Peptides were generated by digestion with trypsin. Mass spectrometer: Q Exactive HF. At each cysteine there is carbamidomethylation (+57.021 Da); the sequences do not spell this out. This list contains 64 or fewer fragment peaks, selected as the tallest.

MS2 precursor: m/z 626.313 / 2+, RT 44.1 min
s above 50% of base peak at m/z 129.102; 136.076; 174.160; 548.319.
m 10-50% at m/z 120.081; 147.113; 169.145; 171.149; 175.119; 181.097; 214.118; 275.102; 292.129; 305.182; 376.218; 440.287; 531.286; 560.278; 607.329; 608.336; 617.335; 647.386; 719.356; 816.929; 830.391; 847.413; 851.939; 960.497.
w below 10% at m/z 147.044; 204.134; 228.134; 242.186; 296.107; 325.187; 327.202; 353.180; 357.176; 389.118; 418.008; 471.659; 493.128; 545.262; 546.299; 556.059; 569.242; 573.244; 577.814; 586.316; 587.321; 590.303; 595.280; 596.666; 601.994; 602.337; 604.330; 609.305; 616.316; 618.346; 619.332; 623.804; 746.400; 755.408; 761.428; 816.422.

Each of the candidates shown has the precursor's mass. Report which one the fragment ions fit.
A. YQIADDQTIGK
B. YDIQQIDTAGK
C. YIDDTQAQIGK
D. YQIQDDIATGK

D, sequence YQIQDDIATGK. b and y ions matched to peaks: 5 for A, 4 for B, 2 for C and 9 for D.

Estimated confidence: 99%
Annotated peaks:
ion	m/z
y1	147.11
y2	204.13
y3	305.18
y4	376.22
y6	604.33
y7	719.36
y8	847.41
y9	960.50
b2	292.13
y1-H2O	129.10
y6-H2O	586.32
y8-NH3	830.39
b2-NH3	275.10
int IQD	357.18
Imm-Y	136.08